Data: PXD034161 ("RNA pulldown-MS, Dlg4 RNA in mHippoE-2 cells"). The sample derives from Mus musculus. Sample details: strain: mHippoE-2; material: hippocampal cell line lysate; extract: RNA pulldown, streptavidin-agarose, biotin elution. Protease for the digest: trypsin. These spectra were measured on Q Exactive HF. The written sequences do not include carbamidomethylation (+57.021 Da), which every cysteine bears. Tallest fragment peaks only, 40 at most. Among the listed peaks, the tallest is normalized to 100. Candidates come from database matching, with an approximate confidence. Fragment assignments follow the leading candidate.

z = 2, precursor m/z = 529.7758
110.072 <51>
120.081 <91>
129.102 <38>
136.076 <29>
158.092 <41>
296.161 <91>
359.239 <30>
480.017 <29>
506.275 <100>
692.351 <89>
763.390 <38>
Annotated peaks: 359.239 [y3+ +IAR]; 506.275 [y4+ +M[+15.9949]]; 692.351 [y5+ +W]; 763.390 [y6+ +A]; 296.161 [b3+ +[-17.0265]-QAL]; 158.092 [y1-NH3+]
Peptide call: [-17.0265]-QALAWM[+15.9949]IAR
Estimated confidence: 0.99
Lower-ranked matches: nothing close
Modified residues: cyclisation to pyroglutamate on the N-terminus and oxidation on M6
Theoretical neutral mass: 1057.5379 Da
Explained intensity: 62%
Bond coverage: 4 of 8
From protein: Helicase-like transcription factor (Hltf, Q6PCN7)
Taxon: Mus musculus
Residues whose order the peaks leave open: Q1-L3, I7-R9